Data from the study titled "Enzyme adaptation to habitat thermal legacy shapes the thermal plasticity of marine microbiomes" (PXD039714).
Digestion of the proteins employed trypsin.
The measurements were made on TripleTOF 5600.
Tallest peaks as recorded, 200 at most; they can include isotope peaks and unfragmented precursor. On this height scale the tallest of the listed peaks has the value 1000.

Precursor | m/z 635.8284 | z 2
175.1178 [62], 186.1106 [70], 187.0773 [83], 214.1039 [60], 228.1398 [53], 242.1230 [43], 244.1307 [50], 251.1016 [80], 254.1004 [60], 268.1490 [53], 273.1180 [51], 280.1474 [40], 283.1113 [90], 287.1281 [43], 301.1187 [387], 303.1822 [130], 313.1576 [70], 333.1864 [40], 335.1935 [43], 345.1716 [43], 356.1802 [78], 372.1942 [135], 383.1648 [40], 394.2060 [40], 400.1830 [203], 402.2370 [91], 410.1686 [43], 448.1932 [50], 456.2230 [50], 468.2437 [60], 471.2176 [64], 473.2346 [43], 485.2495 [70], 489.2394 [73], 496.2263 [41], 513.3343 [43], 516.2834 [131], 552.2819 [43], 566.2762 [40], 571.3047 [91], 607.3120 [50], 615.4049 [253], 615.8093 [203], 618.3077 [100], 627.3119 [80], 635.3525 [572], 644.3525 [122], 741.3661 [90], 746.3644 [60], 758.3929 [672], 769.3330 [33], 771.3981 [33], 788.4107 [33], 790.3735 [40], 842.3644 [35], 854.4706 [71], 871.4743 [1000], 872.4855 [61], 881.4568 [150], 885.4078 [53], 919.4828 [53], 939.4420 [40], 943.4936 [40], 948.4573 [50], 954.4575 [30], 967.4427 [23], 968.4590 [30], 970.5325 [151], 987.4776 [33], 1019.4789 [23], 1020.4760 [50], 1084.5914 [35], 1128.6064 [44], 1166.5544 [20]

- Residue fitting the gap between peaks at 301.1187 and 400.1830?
  A gap of 99.0643 fits valine (V), residue mass 99.0684.

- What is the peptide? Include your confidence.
  DANVINQNVQR [very strong]

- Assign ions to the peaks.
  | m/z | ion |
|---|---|
| 175.1178 | y1 +R |
| 303.1822 | y2 +Q |
| 516.2834 | y4 +NV |
| 644.3525 | y5 +Q |
| 758.3929 | y6 +N |
| 871.4743 | y7 +I |
| 970.5325 | y8 +V |
| 1084.5914 | y9 +N |
| 301.1187 | b3 +DAN |
| 400.1830 | b4 +V |
| 627.3119 | b6 +IN |
| 741.3661 | y6-NH3 |
| 383.1648 | b4-NH3 |
| 273.1180 | a3 |
| 456.2230 | internal-NQNV |
| 872.4855 | y7 isotope |

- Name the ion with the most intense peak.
  Assignment for m/z 871.4743: y7, i.e. the last 7 residues (INQNVQR), charge 1+.

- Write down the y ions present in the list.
  y1, y2, y4, y5, y6, y7, y8 and y9.

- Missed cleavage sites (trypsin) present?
  Zero missed sites.